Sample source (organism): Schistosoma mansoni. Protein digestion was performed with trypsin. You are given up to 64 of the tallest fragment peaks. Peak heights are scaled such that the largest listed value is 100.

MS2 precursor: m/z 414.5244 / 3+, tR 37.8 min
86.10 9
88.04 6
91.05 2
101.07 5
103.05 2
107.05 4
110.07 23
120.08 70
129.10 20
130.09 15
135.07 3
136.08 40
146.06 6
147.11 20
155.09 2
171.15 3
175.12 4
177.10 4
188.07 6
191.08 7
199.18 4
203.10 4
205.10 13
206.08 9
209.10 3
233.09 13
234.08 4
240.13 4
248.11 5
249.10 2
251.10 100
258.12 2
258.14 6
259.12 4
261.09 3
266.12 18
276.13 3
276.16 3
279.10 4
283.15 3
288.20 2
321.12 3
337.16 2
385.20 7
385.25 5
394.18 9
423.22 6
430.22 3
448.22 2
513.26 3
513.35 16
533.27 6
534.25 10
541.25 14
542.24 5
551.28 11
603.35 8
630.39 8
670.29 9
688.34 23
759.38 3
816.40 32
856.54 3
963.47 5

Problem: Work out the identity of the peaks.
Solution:
147.11 y1
276.16 y2
423.22 y3
551.28 y4
688.34 y5
759.38 y6
816.40 y7
963.47 y8
279.10 b2
129.10 y1-H2O
130.09 y1-NH3
258.14 y2-H2O
533.27 y4-H2O
534.25 y4-NH3
261.09 b2-H2O
88.04 a1
251.10 a2
177.10 int. FG-CO
205.10 int. FG
209.10 int. AH
266.12 int. HQ
276.13 int. QF
337.16 int. AHQ
394.18 int. GAHQ
542.24 int. HQFE
101.07 imm Q
110.07 imm H
120.08 imm F
136.08 imm Y

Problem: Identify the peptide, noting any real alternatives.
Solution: DYFGAHQFEK [99%]

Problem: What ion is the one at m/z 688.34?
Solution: It is y5 at m/z 688.34: the last 5 residues (HQFEK), charge 1+.